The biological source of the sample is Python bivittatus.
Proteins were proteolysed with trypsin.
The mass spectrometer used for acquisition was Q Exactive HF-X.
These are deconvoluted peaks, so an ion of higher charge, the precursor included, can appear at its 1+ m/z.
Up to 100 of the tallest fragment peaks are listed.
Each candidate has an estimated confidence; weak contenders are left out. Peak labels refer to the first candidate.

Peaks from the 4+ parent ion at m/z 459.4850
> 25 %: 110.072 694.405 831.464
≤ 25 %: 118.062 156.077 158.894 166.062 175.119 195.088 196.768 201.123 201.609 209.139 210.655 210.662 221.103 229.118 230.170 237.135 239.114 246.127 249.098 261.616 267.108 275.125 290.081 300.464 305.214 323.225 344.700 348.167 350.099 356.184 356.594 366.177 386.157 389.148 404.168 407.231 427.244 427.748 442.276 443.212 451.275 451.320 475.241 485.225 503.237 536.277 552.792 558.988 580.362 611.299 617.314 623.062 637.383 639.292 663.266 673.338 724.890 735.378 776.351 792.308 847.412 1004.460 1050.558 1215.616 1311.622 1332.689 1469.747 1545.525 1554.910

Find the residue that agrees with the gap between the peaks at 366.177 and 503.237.
The spacing of 137.060 matches histidine (H), whose residue mass is 137.059.

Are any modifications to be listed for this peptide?
Modified: yes (carbamidomethylation on C7 and a TMTpro tag on K13).

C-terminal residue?
Lysine [K].

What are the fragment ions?
110.072 (imm H); 694.405 (y4); 831.464 (y5); 267.108 (EH internal); 1469.747 (y10); 451.320 (y1); 201.123 (a2); 1332.689 (y9); 249.098 (EH-H2O internal); 209.139 (HV-CO internal); 386.157 (EHH-H2O internal); 637.383 (y3); 237.135 (HV internal); 305.214 (cleaved tag); 275.125 (HH internal); 229.118 (b2); 1215.616 (y8-H2O); 503.237 (b4); 195.088 (HG internal); 617.314 (y8++); 475.241 (a4); 366.177 (b3); 735.378 (y10++); 389.148 (VEC[Carbamidomethyl] internal); 407.231 (y5-H2O++); 348.167 (b3-H2O); 536.277 (y11+++); 485.225 (b4-H2O); 580.362 (y2); 239.114 (EH-CO internal); 290.081 (EC[Carbamidomethyl] internal); 552.792 (y7++); 1004.460 (b8); 404.168 (EHH internal)

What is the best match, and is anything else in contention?
1. VEHHVEC[Carbamidomethyl]IHGGEK[TMTpro] | firm, 99%

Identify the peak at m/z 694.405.
m/z 694.405 = y4; the last 4 residues (GGEK), charge 1+.

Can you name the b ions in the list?
b2, b3, b4 and b8.

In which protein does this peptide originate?
Serum albumin-like (LOC103061417, A0A9F2RDU7), residues 106 to 118.

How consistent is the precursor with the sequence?
From the calculated m/z, 459.4852, an error of -0.4 ppm follows.